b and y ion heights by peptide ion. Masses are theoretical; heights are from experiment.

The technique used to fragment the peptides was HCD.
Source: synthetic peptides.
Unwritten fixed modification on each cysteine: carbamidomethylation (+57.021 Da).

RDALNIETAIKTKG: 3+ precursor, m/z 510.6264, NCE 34
204.134	5	y2
228.632	2	b4^2
272.135	2	b2
273.684	1	y5^2
285.653	4	b5^2
305.182	9	y3
309.203	3	y6^2
342.195	3	b6^2
343.172	16	b3
359.727	6	y7^2
406.717	2	b7^2
424.248	2	y8^2
433.277	16	y4
456.257	25	b4
480.790	1	y9^2
492.759	1	b9^2
546.361	12	y5
570.299	100	b5
617.398	11	y6
663.872	1	b12^2
683.383	29	b6
718.446	22	y7
812.426	10	b7
847.488	10	y8
913.474	2	b8
960.572	1	y9
984.511	2	b9
1097.595	1	b10

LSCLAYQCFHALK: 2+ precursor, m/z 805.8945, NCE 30
147.113	15	y1
201.123	9	b2
260.197	16	y2
361.154	53	b3
468.293	15	y4
615.361	11	y5
705.836	14	y11^2
775.392	32	y6
903.451	40	y7
1066.514	100	y8
1137.551	99	y9
1250.635	42	y10

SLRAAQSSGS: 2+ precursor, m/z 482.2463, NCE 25
106.050	39	y1
163.071	70	y2
201.123	9	b2
250.103	18	y3
314.182	11	b6^2
337.135	19	y4
357.224	11	b3
357.698	10	b7^2
401.214	10	b8^2
428.262	7	b4
429.725	10	b9^2
465.194	4	y5
499.299	26	b5
607.268	3	y7
627.357	89	b6
714.389	61	b7
763.369	13	y8
801.421	100	b8
858.443	32	b9

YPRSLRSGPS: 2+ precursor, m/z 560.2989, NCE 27
106.050	36	y1
203.103	100	y2
260.124	23	y3
387.224	69	b6^2
430.241	65	y8^2
430.741	29	b7^2
478.767	31	y9^2
507.778	71	b9^2
616.341	27	y6
703.373	71	y7

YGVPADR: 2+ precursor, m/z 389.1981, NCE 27
175.119	9	y1
221.092	33	b2
229.622	23	y4^2
279.156	2	y5^2
290.146	1	y2
320.160	3	b3
361.183	5	y3
417.213	1	b4
458.236	100	y4
557.304	6	y5
614.326	21	y6

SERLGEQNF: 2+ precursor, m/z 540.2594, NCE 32
166.086	48	y1
217.082	12	b2
280.129	20	y2
336.669	6	b6^2
373.183	31	b3
400.698	11	b7^2
457.720	7	b8^2
486.267	19	b4
543.289	23	b5
672.331	100	b6
800.390	84	b7
863.437	10	y7
914.433	51	b8

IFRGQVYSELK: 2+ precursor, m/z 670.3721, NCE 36
147.113	51	y1
260.197	43	y2
261.160	3	b2
301.674	1	b5^2
351.208	4	b6^2
389.239	3	y3
417.261	8	b3
432.740	1	b7^2
474.282	3	b4
476.271	13	y4
540.296	1	y9^2
602.341	14	b5
613.830	2	y10^2
639.335	7	y5
701.409	31	b6
738.403	2	y6
864.473	19	b7
951.505	22	b8
1079.584	3	y9
1080.547	100	b9
1193.631	10	b10

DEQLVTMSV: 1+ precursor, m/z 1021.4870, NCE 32
205.118	3	y2
245.077	19	b2
336.159	3	y3
373.135	100	b3
437.206	1	y4
486.219	49	b4
536.275	1	y5
585.288	8	b5
686.336	8	b6
817.376	1	b7

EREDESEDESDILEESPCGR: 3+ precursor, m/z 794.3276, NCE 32
175.119	11	y1
232.140	9	y2
245.116	12	y4^2
286.151	3	b2
392.171	6	y3
489.224	69	y4
495.686	8	b8^2
530.221	8	b4
560.207	14	b9^2
576.256	76	y5
603.723	5	b10^2
659.263	16	b5
661.237	19	b11^2
705.298	78	y6
717.779	4	b12^2
746.295	9	b6
818.344	3	y14^2
834.341	100	y7
875.338	26	b7
947.425	75	y8
990.365	29	b8
1048.416	3	y18^2
1060.509	8	y9
1119.407	17	b9
1175.536	6	y10
1262.568	4	y11
1321.466	98	b11
1434.550	27	b12
1547.634	4	b13

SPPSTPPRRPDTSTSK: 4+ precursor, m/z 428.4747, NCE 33
147.113	9	y1
185.092	14	b2
234.145	3	y2
414.558	4	y11^3
448.241	2	y12^3
477.251	7	y13^3
509.602	100	y14^3
523.272	3	y5
621.333	4	y11^2
671.857	4	y12^2
715.373	10	y13^2
763.900	3	y14^2